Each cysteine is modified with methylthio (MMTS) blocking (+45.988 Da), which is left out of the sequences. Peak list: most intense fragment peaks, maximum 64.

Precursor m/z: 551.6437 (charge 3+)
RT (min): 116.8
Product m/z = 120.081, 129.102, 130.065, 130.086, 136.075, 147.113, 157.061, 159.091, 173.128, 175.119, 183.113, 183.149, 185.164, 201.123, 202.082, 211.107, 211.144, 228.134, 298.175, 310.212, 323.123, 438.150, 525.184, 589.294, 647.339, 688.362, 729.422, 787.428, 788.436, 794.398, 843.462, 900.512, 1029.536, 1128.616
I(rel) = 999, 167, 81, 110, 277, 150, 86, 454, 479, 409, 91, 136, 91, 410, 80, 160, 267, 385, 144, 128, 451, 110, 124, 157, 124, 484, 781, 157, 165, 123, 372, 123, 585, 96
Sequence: LNSPLVWNPSELKR (confidence 0.90)
Chemical formula: C75H121N21O21; Theoretical neutral mass: 1651.9046 Da; Bond coverage: 6 of 13; Residues whose order the peaks leave open: L1-N2, S3-L5, P9-K13
Fragment matches:
| m/z | ion |
|---|---|
| 159.091 | W immonium |
| 175.119 | y1 |
| 211.107 | b2-NH3 |
| 228.134 | b2 |
| 298.175 | internal-SPL |
| 310.212 | internal-PLV |
| 729.422 | y6 |
| 843.462 | y7 |
| 1029.536 | y8 |
| 1128.616 | y9 |

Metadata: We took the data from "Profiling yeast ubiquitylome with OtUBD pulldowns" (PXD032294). Biological source: Saccharomyces cerevisiae. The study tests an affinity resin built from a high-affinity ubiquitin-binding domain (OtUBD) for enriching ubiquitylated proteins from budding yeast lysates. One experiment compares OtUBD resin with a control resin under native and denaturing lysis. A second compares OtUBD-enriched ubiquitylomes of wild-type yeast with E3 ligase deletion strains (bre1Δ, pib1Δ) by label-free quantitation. Experimental condition: material: whole cell lysate, affinity pulldown eluate; medium: YPD; time: mid-exponential phase. Enzyme used for proteolysis: trypsin. The measurements were made on Q Exactive.